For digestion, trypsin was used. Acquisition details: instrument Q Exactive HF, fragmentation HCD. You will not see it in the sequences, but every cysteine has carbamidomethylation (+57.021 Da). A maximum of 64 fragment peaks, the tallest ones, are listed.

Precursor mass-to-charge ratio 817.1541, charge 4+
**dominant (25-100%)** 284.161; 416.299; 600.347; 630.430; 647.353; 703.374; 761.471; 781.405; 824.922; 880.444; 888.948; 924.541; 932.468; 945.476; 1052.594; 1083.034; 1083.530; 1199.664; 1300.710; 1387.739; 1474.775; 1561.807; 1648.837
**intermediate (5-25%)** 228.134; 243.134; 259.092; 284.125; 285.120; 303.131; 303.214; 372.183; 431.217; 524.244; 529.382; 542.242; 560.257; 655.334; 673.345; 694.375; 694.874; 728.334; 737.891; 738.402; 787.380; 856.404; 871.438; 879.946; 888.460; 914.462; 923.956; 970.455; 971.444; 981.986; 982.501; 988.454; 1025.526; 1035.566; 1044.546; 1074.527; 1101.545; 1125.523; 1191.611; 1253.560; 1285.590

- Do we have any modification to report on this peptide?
  None.

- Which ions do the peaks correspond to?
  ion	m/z
y2 +KR	303.214
y3 +L	416.299
y4 +L	529.382
y5 +T	630.430
y6 +M	761.471
y7 +Y	924.541
y8 +Q	1052.594
y9 +F	1199.664
y10 +T	1300.710
y11 +S	1387.739
y11++	694.375
y12 +S	1474.775
y12++	737.891
y13 +S	1561.807
y13++	781.405
y14 +S	1648.837
y14++	824.922
y15++ +Q	888.948
y16++ +S	932.468
y18++ +SV	1025.526
y19++ +D	1083.034
b4	431.217
b5 +E	560.257
b6 +L	673.345
b7 +N	787.380
b9 +SN	988.454
b10 +I	1101.545
y8-NH3	1035.566
y15-H2O++	879.946
y15-NH3++	880.444
y16-NH3++	923.956
y19-NH3++	1074.527
b3-H2O	284.161
b5-H2O	542.242
b6-H2O	655.334
b8-H2O	856.404
b9-H2O	970.455
b10-H2O	1083.530
b12-H2O	1285.590
internal LN	228.134
internal IE	243.134
internal EE	259.092
internal SQS-H2O	285.120
internal SQS	303.131
y11++ isotope	694.874

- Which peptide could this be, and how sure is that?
  TSIEELNSNIDSVSQSSSSTFQYMTLLKR (confidence 99%)

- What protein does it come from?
  Fibrinogen beta chain (A0A8D0Z5X4), residues 129 to 157; it is shared, with other genes numbering 8.

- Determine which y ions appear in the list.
  y2, y3, y4, y5, y6, y7, y8, y9, y10, y11, y12, y13, y14, y15, y16, y18 and y19.